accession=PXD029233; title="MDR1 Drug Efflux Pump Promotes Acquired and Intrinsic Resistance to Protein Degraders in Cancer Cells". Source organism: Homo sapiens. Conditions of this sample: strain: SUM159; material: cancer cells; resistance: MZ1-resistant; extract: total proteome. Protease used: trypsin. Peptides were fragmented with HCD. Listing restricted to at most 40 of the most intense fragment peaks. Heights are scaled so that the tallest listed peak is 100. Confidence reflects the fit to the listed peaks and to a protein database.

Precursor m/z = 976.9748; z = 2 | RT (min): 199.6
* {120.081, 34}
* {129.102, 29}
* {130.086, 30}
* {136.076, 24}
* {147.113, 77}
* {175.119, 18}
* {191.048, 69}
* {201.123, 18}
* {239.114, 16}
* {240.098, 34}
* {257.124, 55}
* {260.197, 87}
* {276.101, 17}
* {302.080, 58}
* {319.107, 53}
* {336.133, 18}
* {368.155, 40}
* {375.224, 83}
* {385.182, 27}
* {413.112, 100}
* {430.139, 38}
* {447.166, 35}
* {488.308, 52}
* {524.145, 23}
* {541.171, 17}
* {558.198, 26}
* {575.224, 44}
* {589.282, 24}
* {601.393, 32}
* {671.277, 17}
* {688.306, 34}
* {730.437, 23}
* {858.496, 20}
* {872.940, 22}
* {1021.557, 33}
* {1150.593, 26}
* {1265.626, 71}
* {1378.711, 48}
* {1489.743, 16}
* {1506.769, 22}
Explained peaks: 147.11 y(1) | 260.20 y(2) | 375.22 y(3) | 488.31 y(4) | 601.39 y(5) | 730.44 y(6) | 858.50 y(7) | 1021.56 y(8) | 1150.59 y(9) | 1265.63 y(10) | 1378.71 y(11) | 1506.77 y(12) | 191.05 b(1) | 319.11 b(2) | 447.17 b(3) | 575.22 b(4) | 688.31 b(5) | 129.10 y(1)-H2O | 130.09 y(1)-NH3 | 1489.74 y(12)-NH3 | 872.94 y(14)-H2O^2 | 302.08 b(2)-NH3 | 430.14 b(3)-NH3 | 558.20 b(4)-NH3 | 671.28 b(5)-NH3 | 257.12 int. QQ | 385.18 int. QQQ | 136.08 Imm-Y
Shortlist:
  (+43.01)-M(+15.99)QQQLDEYQELLDIK (0.85)
Theoretical neutral mass: 1951.9197 Da
Share of listed intensity explained: 76%
Bonds covered: 14 of 14
Protein match: Prelamin-A/C (LMNA, P02545)
Organism: Homo sapiens